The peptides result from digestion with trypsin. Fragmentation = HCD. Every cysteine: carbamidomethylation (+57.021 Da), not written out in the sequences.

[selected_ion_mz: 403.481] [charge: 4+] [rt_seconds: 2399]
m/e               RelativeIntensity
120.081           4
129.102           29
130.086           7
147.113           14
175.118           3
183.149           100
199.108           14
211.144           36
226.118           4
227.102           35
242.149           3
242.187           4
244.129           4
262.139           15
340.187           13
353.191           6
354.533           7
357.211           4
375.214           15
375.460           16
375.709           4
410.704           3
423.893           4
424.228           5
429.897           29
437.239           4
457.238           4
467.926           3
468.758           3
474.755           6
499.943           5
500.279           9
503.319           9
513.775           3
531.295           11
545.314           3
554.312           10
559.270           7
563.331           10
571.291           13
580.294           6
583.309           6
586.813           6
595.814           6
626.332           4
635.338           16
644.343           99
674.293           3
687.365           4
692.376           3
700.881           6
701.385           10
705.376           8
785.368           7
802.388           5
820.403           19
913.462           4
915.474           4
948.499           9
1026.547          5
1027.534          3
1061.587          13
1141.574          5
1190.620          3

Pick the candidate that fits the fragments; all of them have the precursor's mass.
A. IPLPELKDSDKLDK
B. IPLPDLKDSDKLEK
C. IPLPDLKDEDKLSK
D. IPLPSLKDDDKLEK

Answer: A

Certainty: high, 99%
Marked peaks: y1 at 147.11 | y2 at 262.14 | y4 at 503.32 | y6 at 705.38 | y6^2 at 353.19 | y7 at 820.40 | y7^2 at 410.70 | y8 at 948.50 | y8^2 at 474.76 | y9 at 1061.59 | y9^2 at 531.30 | y9^3 at 354.53 | y10 at 1190.62 | y10^2 at 595.81 | y11^2 at 644.34 | y11^3 at 429.90 | y12^2 at 700.88 | y13^3 at 499.94 | b2 at 211.14 | y1-H2O at 129.10 | y1-NH3 at 130.09 | y2-H2O at 244.13 | y3-H2O at 357.21 | y6-H2O at 687.37 | y7-H2O at 802.39 | y10-H2O^2 at 586.81 | y11-H2O^2 at 635.34 | y12-NH3^2 at 692.38 | a2 at 183.15 | PE-CO internal at 199.11 | PE internal at 227.10 | LK internal at 242.19 | LPE internal at 340.19 | PLPE internal at 437.24 | PELKD internal at 583.31 | y12^2 isotope at 701.39